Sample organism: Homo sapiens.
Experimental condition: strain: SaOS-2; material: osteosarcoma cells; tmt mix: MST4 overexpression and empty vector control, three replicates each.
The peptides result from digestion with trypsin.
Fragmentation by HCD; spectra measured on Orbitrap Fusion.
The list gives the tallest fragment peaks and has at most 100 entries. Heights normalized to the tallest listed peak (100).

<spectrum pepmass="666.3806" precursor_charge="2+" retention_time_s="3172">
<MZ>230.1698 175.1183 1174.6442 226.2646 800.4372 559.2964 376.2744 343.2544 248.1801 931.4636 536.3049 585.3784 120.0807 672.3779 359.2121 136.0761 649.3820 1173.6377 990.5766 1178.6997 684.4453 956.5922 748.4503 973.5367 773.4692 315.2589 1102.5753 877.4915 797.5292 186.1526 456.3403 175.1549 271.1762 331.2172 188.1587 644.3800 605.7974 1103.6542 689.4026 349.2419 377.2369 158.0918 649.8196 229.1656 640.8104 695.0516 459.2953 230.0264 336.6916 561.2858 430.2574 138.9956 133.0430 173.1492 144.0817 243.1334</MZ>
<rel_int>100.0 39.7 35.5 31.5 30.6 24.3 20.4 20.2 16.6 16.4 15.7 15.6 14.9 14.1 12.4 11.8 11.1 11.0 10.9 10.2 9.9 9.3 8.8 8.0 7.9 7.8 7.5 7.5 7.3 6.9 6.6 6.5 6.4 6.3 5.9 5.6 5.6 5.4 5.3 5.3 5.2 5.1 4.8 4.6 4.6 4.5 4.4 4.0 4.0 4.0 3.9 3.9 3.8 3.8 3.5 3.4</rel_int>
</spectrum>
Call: [TMT6plex]-EAELQMLLR - high, 98%
Chemical formula: C55[13C]4H103N14[15N]O17S; Precursor error: -1.1 ppm; Bond coverage: 7 of 8; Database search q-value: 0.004; Source protein: Trichoplein keratin filament-binding protein (TCHP, Q9BT92); Location: 343-351; Species: Homo sapiens; Neutral mass: 1330.747 Da; Residues whose order the peaks leave open: none
Annotation: 175.1183 -> y1 | 773.4692 -> y6 | 973.5367 -> y8 | 359.2121 -> b1 | 430.2574 -> b2 | 559.2964 -> b3 | 672.3779 -> b4 | 800.4372 -> b5 | 931.4636 -> b6 | 158.0918 -> y1-NH3 | 271.1762 -> y2-NH3 | 331.2172 -> a1 | 644.3800 -> a4 | 230.1698 -> tag ion